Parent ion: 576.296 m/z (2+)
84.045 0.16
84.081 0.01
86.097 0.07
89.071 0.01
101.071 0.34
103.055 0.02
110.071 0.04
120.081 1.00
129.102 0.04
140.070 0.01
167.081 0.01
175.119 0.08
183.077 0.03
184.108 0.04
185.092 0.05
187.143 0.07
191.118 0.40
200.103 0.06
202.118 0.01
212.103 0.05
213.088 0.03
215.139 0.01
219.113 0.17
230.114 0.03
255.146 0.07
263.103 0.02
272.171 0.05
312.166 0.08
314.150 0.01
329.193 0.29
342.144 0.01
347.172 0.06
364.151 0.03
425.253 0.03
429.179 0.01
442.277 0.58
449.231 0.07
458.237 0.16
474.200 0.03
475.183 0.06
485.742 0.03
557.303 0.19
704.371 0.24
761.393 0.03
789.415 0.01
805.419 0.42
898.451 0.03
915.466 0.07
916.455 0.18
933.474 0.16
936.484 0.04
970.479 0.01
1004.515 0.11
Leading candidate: FAQTFDIGPR - very strong
Formula: C53H78N14O15
Explained intensity: 88%
Backbone bonds with an ion: 9 of 9
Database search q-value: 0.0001
Precursor neutral mass: 1150.577 Da
Order taken from the database: none
Marked peaks:
84.045 0.16 imm. Q-17
84.081 0.01 unknown
86.097 0.07 imm. L/I
89.071 0.01 unknown
101.071 0.34 imm. Q
103.055 0.02 unknown
110.071 0.04 unknown
120.081 1.00 imm. F
129.102 0.04 unknown
140.070 0.01 unknown
167.081 0.01 unknown
175.119 0.08 y1
183.077 0.03 unknown
184.108 0.04 unknown
185.092 0.05 unknown
187.143 0.07 unknown
191.118 0.40 a2
200.103 0.06 internal AQ
202.118 0.01 internal QT-28
212.103 0.05 internal QT-18
213.088 0.03 unknown
215.139 0.01 unknown
219.113 0.17 b2
230.114 0.03 internal QT
255.146 0.07 y2-17
263.103 0.02 internal FD
272.171 0.05 y2
312.166 0.08 y3-17
314.150 0.01 unknown
329.193 0.29 y3
342.144 0.01 unknown
347.172 0.06 b3
364.151 0.03 internal TFD
425.253 0.03 y4-17
429.179 0.01 unknown
442.277 0.58 y4
449.231 0.07 unknown
458.237 0.16 y8-18(2+)
474.200 0.03 unknown
475.183 0.06 unknown
485.742 0.03 unknown
557.303 0.19 y5
704.371 0.24 y6
761.393 0.03 unknown
789.415 0.01 unknown
805.419 0.42 y7
898.451 0.03 unknown
915.466 0.07 y8-18
916.455 0.18 y8-17
933.474 0.16 y8
936.484 0.04 unknown
970.479 0.01 unknown
1004.515 0.11 y9

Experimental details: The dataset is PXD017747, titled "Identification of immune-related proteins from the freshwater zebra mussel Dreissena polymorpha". The sample originates from Dreissena polymorpha. Protease used: trypsin. The measurements were made on Q Exactive HF.